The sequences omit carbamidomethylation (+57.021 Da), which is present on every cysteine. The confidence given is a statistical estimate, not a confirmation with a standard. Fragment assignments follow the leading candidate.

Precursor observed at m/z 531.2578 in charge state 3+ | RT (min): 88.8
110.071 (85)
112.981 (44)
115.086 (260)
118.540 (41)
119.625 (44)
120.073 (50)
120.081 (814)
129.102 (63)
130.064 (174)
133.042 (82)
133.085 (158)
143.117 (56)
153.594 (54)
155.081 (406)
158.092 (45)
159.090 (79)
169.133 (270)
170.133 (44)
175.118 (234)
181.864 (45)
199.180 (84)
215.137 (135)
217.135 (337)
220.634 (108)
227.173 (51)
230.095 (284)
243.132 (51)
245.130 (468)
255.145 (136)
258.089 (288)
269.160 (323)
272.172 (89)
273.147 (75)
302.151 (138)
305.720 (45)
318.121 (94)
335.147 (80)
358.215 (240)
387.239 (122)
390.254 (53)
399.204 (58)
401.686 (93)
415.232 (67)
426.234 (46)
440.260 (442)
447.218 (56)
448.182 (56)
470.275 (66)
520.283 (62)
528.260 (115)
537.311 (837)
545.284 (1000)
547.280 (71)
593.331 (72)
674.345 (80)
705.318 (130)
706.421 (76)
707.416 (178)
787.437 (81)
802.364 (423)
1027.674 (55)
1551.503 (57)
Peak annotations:
175.12	y1 +R
335.15	y2 +C
545.28	y4 +PL
273.15	y4++
705.32	y5 +C
802.36	y6 +P
401.69	y6++
245.13	b2 +IM
358.22	b3 +L
158.09	y1-NH3
318.12	y2-NH3
528.26	y4-NH3
217.14	a2
155.08	PG internal
230.10	PC-CO internal
258.09	PC internal
302.15	PGF internal
399.20	LMPG internal
120.08	imm F
133.04	imm C(cam)
Assignment: IMLMPGFPCPLCR
P(correct): 99%
Calculated monoisotopic mass: 1590.7543 Da
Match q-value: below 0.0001
Protein match: Uncharacterized protein (NITMOv2_3627, A0A0K2GGQ6)
Residues: 269-281
Organism: Nitrospira moscoviensis
Residues whose order the peaks leave open: I1-M2, M4-F7, P10-L11
Likely co-fragmented peptide: LLGQFDLVGIPPAPR/3 at m/z 531.64, with b2 227.17, y2 272.17, y4 440.26, y5 537.31, b6 674.35, y7 707.42, b7 787.44

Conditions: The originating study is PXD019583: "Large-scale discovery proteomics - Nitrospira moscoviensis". The sample was obtained from Nitrospira moscoviensis. The sample: run type: fraction series; strain: M-1; genome: NZ_CP011801.1; material: cells; medium: NOB mineral salts medium with nitrite; setting: membrane bioreactor, steady state; extract: soluble protein fraction, high pH reversed-phase fractionated; fraction: high pH fraction 8. Digest: trypsin. Mass spectrometer used: Q Exactive.